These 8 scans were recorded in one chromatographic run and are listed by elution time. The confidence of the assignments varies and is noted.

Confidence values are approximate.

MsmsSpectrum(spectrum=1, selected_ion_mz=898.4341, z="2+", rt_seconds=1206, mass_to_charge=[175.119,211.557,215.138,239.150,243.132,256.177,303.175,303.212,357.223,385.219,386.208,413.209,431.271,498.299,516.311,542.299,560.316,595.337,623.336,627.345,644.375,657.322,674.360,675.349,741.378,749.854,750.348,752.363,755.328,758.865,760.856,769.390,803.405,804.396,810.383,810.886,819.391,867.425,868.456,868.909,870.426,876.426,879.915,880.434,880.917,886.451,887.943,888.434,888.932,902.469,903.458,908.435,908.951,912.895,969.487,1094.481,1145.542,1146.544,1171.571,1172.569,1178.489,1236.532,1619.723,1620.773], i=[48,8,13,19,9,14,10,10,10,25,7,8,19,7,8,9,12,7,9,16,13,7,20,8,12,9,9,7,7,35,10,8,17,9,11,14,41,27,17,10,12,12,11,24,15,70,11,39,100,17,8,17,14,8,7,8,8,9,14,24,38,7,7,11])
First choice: VRELENEVENEQKR with an aluminium ion in place of three protons (+23.958 Da) (unlocalised)
How sure: probable
Measured neutral mass: 1794.854 Da
Peak assignments:
- y1+, 175.12
- b3+, 385.22
- y5+, 674.36
- y3+, 431.27
- b2-NH3+, 239.15
- y6+, 803.41
- y7+, 902.47
- b5+, 627.35
- b2+, 256.18
- y4+, 560.32
- b6+, 741.38
- y2+, 303.21
- a3+, 357.22
- y4-H2O+, 542.30
- y5-NH3+, 657.32
- b10+, 1236.53
- b4+, 498.30

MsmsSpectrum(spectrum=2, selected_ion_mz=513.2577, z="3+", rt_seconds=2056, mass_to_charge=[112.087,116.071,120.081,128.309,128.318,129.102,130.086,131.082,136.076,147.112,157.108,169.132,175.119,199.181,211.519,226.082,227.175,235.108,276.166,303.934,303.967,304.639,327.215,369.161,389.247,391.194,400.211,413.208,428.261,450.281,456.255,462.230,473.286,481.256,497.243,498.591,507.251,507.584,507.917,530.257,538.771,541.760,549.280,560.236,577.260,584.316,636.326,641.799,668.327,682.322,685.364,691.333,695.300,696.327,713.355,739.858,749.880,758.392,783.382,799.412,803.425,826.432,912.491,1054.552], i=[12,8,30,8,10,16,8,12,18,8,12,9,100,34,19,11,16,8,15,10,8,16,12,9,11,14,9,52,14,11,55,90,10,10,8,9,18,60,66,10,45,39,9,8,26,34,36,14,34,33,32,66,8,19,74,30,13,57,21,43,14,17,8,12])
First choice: no confident match
Measured neutral mass: 1536.751 Da

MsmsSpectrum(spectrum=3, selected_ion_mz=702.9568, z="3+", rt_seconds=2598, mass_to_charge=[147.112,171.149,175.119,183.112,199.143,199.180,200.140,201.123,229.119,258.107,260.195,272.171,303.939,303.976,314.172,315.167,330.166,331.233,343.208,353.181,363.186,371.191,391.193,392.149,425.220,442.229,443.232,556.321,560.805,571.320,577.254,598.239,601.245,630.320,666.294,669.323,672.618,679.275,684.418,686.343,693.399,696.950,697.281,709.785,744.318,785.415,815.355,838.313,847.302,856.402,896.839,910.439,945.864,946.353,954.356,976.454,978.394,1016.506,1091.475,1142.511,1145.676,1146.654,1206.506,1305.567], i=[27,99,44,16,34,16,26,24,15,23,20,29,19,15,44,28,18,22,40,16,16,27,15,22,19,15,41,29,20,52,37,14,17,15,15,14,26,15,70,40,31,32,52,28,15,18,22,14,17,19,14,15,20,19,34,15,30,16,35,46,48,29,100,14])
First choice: AKDVC[Carbamidomethyl]DSC[Carbamidomethyl]SFNVDVEAPR and a calcium ion in place of two protons (+37.947 Da), position not fixed by the fragments
How sure: probable
Measured neutral mass: 2105.849 Da
Peak assignments:
- y5+, 571.32
- p-NH3+++, 697.28
- internal VDV, 314.17
- y1+, 175.12
- y3+, 343.21
- y6+, 686.34
- y16++, 954.36
- p-H2O+++, 696.95
- y2+, 272.17
- b3+, 315.17
- b2+, 200.14
- y16-NH3++, 945.86
- y7+, 785.42
- y14++, 847.30
- b2-NH3+, 183.11
- y17+++, 679.28
- y15+++, 598.24
- y14-H2O++, 838.31
- y15++, 896.84
- y6-NH3+, 669.32

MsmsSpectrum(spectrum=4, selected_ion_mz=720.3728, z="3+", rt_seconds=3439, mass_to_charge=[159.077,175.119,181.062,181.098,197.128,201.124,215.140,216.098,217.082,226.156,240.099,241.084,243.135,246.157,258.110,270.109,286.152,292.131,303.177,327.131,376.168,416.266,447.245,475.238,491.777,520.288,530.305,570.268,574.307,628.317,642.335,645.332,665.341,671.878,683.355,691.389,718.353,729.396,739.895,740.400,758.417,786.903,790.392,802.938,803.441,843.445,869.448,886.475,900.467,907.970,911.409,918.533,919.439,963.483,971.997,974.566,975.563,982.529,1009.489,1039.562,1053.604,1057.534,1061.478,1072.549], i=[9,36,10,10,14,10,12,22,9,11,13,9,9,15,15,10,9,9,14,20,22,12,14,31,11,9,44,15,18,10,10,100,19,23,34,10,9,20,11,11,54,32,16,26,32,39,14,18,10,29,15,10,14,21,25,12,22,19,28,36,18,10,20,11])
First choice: SQQELDDALQIGSLREEAR selected as M+1
How sure: probable
Matched intensity: 24% | Measured neutral mass: 2158.097 Da (M+1 peak) | Residues the ladder does not order: S1-Q2, A8-E17
Peak assignments:
- y15++, 843.45
- y1+, 175.12
- y14++, 786.90
- y16++, 907.97
- y17++, 972.00
- y12++, 671.88
- b2+, 216.10
- y17-NH3++, 963.48
- b3-NH3+, 327.13
- y13++, 729.40
- y2+, 246.16
- y5-H2O+, 642.34

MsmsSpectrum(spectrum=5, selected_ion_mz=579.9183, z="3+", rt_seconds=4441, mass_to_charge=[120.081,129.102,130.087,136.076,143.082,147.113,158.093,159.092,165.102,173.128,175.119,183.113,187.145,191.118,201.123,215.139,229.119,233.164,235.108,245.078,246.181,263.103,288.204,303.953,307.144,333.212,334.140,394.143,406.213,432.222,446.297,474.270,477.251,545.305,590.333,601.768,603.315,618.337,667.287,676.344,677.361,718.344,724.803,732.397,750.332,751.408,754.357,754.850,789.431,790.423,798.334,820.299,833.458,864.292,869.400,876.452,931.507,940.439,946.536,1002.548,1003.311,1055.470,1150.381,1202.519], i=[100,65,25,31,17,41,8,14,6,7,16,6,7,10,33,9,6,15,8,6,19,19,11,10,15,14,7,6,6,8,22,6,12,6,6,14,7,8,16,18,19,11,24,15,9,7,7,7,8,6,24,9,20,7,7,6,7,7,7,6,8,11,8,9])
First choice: AAFDMFDADGGGDISVK with a sodium ion in place of a proton (+21.982 Da); the site is not settled
How sure: probable
Measured neutral mass: 1736.733 Da
Peak assignments:
- immonium F, 120.08
- y1-H2O+, 129.10
- y1+, 147.11
- internal IS, 201.12
- y1-NH3+, 130.09
- y15++, 798.33
- y14++, 724.80
- y4+, 446.30
- y2+, 246.18
- internal FD, 263.10
- b2+, 143.08
- y13++, 667.29
- y8+, 732.40
- y3+, 333.21
- y12++, 601.77
- y11+, 1055.47
- y4-NH3++, 215.14
- y12+, 1202.52
- internal FD-CO, 235.11
- y6+, 618.34
- y10+, 940.44
- internal IS-CO, 173.13
- y9+, 869.40
- internal AFD, 334.14
- internal FDM, 394.14
- internal IS-H2O, 183.11
- internal DI, 229.12

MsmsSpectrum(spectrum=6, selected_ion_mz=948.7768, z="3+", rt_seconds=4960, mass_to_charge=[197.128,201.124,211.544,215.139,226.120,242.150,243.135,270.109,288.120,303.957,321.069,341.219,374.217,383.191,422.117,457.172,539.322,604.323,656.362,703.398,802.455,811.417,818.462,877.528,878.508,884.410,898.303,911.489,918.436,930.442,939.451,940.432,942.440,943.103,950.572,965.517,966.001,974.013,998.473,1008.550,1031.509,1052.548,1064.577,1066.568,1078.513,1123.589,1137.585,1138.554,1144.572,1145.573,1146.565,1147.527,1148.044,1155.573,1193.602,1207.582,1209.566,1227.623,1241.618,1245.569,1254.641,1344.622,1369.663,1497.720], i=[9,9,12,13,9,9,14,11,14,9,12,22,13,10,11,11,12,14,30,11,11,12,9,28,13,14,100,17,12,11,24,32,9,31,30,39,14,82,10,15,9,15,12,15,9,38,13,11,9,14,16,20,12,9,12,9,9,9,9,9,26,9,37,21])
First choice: C[Carbamidomethyl]C[Carbamidomethyl]TLPEDQRLPC[Carbamidomethyl]VEDYLSAILNR + a sodium ion in place of a proton (+21.982 Da) (site open)
How sure: possible
Measured neutral mass: 2843.309 Da
Peak assignments:
- b7+, 898.30
- y16++, 974.01
- p-NH3+++, 943.10
- y6-NH3+, 656.36
- internal ILN, 341.22
- y19-H2O++, 1146.57
- b2+, 321.07
- y10+, 1193.60
- y9+, 1064.58
- b3+, 422.12
- y17++, 1031.51
- y19++, 1155.57

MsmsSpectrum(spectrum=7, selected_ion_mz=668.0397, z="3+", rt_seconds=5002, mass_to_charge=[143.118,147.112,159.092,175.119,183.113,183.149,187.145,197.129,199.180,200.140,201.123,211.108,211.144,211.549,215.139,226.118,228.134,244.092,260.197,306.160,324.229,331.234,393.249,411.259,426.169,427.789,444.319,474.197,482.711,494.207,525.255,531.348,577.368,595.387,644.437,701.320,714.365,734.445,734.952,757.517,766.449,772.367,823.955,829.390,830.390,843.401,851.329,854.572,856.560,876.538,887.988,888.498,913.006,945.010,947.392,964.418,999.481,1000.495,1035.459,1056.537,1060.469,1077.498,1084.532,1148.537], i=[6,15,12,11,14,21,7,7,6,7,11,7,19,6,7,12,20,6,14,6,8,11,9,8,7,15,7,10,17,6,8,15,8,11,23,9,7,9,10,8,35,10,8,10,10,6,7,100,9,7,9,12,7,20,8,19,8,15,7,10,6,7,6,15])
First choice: INQDPQVM[Oxidation]LAPLISIALK with a sodium ion in place of a proton (+21.982 Da); the site is not settled
How sure: probable
Measured neutral mass: 2001.097 Da
Peak assignments:
- y8+, 854.57
- y6+, 644.44
- internal PL-CO, 183.15
- y17++, 945.01
- b2+, 228.13
- b8+, 964.42
- internal PL, 211.14
- y1+, 147.11
- y8++, 427.79
- y5+, 531.35
- b10+, 1148.54
- internal IS-H2O, 183.11
- y2+, 260.20
- internal PQ, 226.12
- internal IS, 201.12
- y3+, 331.23
- y16++, 887.99
- y7+, 757.52
- internal PLIS, 411.26
- internal PLI, 324.23
- y15++, 823.96
- b8-NH3+, 947.39
- a2+, 200.14
- b9+, 1077.50
- b2-NH3+, 211.11
- y4+, 444.32
- y17-CH4SO++, 913.01
- b9-NH3+, 1060.47
- b10-CH4SO+, 1084.53

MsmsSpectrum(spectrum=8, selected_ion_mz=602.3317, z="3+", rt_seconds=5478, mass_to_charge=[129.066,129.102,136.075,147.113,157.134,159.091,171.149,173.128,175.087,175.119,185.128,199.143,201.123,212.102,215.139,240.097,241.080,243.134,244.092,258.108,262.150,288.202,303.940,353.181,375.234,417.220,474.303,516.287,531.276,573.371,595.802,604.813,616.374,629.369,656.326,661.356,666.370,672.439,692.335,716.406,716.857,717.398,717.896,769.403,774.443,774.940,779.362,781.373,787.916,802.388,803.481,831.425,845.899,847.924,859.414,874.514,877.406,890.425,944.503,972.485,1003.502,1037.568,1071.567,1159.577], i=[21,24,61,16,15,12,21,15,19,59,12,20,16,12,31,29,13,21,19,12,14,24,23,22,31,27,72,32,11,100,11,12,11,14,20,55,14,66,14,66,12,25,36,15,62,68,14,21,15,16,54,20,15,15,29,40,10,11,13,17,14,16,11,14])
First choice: EQLLLEELVSLVNQR with a sodium ion in place of a proton (+21.982 Da); the site is not settled
How sure: probable
Measured neutral mass: 1803.973 Da
Peak assignments:
- y13++ isotope, 774.94
- y6+, 716.41
- y13++, 774.44
- y1+, 175.12
- y11++, 661.36
- y12++, 717.90
- y4+, 516.29
- b2-H2O+, 240.10
- b7-H2O+, 859.41
- y3+, 417.22
- b3-H2O+, 353.18
- b8-H2O+, 972.49
- y5+, 629.37
- b10-NH3+, 1159.58
- b2-NH3+, 241.08
- b2+, 258.11
- y10++, 604.81
- b9-H2O+, 1071.57
- y10-H2O++, 595.80

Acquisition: The sample was obtained from Mus musculus. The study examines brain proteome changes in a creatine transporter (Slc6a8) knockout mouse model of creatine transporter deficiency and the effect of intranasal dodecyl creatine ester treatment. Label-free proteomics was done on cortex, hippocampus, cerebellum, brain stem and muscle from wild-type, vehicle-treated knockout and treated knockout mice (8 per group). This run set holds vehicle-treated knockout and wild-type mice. Digest: trypsin. Spectra from Q Exactive HF, fragmentation method HCD.